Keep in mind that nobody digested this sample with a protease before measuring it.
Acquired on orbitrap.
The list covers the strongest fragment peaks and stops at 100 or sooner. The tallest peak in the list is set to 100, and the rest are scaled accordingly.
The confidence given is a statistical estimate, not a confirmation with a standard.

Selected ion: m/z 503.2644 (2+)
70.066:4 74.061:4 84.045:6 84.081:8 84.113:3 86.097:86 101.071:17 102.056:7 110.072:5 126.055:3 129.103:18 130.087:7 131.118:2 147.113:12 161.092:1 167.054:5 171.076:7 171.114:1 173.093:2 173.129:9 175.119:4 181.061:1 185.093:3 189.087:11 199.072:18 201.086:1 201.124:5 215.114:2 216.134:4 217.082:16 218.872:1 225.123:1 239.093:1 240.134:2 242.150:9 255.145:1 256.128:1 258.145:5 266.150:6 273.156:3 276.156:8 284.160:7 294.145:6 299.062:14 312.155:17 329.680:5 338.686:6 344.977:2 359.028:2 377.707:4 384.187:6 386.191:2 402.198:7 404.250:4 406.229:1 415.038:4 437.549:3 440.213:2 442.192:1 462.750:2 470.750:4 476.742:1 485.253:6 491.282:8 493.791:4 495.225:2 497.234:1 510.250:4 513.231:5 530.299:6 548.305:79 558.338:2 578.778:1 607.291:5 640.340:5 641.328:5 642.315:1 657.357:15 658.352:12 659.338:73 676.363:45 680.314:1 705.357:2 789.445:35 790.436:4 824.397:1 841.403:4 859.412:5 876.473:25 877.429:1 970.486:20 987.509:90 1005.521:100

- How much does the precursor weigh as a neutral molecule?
  Result 1004.514 Da; calc: (m/z − 1.00728) × 2.

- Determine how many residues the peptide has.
  9 residues in total.

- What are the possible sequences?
  ESIQGSKEK
How sure: confident, 99%

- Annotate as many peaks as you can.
  y1 +K at 147.11 | y2 +E at 276.16 | y3 +K at 404.25 | y4 +S at 491.28 | y5 +G at 548.31 | y6 +Q at 676.36 | y6(2+) at 338.69 | y7 +I at 789.45 | y8 +S at 876.47 | b2 +ES at 217.08 | b8 at 859.41 | y1-H2O at 129.10 | y1-NH3 at 130.09 | y2-H2O at 258.15 | y5-H2O at 530.30 | y6-H2O at 658.35 | y6-NH3 at 659.34 | y6-H2O(2+) at 329.68 | b2-H2O at 199.07 | b3-H2O at 312.16 | b4-H2O at 440.21 | b5-H2O at 497.23 | b8-H2O at 841.40 | a1 at 102.06 | a2 at 189.09 | precursor at 1005.52 | internal-SI-CO at 173.13 | internal-SI at 201.12 | internal-SK at 216.13 | internal-IQ at 242.15 | internal-GSK-H2O at 255.15 | internal-GSK at 273.16 | internal-GSKE at 402.20 | imm(E-H2O) at 84.05 | imm(K-NH3) at 84.08 | imm(L/I) at 86.10 | imm(Q) at 101.07

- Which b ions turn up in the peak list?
  b2 and b8.

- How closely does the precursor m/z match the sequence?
  From the calculated m/z, 503.2642, an error of +0.4 ppm follows.